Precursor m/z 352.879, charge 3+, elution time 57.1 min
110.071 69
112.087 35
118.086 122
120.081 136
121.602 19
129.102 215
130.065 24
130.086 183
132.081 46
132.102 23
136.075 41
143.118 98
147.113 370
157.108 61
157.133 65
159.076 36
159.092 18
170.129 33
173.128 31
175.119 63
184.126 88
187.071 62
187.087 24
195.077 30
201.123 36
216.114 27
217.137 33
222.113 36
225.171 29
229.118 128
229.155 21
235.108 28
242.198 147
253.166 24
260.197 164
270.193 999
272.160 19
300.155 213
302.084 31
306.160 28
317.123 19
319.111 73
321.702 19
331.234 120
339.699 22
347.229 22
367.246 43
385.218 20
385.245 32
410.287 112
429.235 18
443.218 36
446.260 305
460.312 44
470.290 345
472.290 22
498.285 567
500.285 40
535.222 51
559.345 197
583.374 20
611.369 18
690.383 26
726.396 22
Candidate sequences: {"RLPMLDAIK": "confident"}
Modified residues: none | Molecular formula: C47H85N13O12S | Calculated monoisotopic mass: 1055.6161 Da | Protein: Lysine--tRNA ligase (lysS, A0A857DGK2) | Residues: 310-318 | Taxon: Dehalobacter restrictus | Residues whose order the peaks leave open: R1-L2
Fragment ions: 112.087 (imm(R-NH3)); 129.102 (y1-H2O); 130.086 (y1-NH3); 147.113 (y1); 159.076 (internal DA-CO); 175.119 (b3-H2O 2+); 184.126 (b3 2+); 187.071 (internal DA); 201.123 (internal LD-CO); 229.118 (internal LD); 242.198 (a2); 253.166 (b2-NH3); 260.197 (y2); 270.193 (b2); 300.155 (internal LDA); 331.234 (y3); 367.246 (b3); 385.218 (y7-H2O 2+); 429.235 (y4-NH3); 446.260 (y4); 470.290 (a4); 498.285 (b4); 559.345 (y5); 583.374 (a5); 611.369 (b5); 690.383 (y6); 726.396 (b6)

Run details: The sample originates from Dehalobacter restrictus. Sonication lysis, ultracentrifugation into soluble and membrane fractions, RapiGest, reduction/alkylation, Trypsin/LysC digestion, C18 stage tip; nanoLC C18 150 min gradient on Orbitrap Exploris 480, DDA top10 HCD. The protease here was trypsin. Peptides were fragmented with HCD and the spectra were recorded on Orbitrap Exploris 480.